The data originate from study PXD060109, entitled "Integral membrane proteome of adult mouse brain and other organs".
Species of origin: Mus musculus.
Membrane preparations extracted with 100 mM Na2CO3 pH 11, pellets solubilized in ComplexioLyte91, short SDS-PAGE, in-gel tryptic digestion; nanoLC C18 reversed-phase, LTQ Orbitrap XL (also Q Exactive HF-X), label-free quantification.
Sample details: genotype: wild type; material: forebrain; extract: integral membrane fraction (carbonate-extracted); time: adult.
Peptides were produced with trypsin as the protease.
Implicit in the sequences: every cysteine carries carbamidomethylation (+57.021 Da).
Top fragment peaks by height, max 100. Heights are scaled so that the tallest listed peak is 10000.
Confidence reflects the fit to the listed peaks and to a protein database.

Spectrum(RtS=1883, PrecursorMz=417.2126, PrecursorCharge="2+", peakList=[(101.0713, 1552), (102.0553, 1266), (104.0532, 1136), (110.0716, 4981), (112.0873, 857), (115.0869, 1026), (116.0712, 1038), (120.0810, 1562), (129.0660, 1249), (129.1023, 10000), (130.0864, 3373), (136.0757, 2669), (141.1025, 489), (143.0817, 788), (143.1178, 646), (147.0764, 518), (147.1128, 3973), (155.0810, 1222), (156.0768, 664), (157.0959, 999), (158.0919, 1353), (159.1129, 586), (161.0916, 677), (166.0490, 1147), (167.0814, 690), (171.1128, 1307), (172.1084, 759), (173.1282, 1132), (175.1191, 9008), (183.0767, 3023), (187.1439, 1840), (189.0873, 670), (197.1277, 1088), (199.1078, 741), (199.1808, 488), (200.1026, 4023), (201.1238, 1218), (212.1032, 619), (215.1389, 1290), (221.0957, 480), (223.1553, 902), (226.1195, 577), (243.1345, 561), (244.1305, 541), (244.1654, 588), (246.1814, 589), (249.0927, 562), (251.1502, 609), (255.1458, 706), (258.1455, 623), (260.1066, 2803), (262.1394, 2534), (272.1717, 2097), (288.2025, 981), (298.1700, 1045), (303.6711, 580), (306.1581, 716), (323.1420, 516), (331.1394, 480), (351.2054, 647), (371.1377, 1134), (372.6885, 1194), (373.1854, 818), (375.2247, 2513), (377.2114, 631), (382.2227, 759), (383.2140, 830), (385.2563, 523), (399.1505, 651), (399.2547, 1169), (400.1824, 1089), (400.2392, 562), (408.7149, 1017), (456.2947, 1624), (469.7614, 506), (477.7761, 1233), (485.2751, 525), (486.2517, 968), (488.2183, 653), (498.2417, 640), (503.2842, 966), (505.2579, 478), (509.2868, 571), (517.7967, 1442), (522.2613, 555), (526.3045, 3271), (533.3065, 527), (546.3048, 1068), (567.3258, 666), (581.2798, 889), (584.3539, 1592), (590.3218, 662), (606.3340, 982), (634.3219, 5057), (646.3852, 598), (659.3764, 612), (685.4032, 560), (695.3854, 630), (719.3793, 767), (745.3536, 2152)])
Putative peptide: AQMQIDK
P(correct): 98%
Other contenders: none
Modifications: none
Molecular formula: C34H60N10O12S
Monoisotopic mass: 832.4113 Da
Precursor error: -0.8 ppm
Explained intensity: 34%
Backbone bonds with an ion: 5 of 6
Peak annotations: 101.0713 is Imm-Q, 104.0532 is Imm-M, 129.1023 is y1-H2O, 130.0864 is y1-NH3, 147.1128 is y1, 172.1084 is a2, 183.0767 is b2-NH3, 200.1026 is b2, 244.1305 is y2-H2O, 262.1394 is y2, 331.1394 is b3, 372.6885 is y6-H2O++, 375.2247 is y3, 485.2751 is y4-H2O, 486.2517 is y4-NH3, 488.2183 is int. MQID, 503.2842 is y4, 634.3219 is y5, 745.3536 is y6-NH3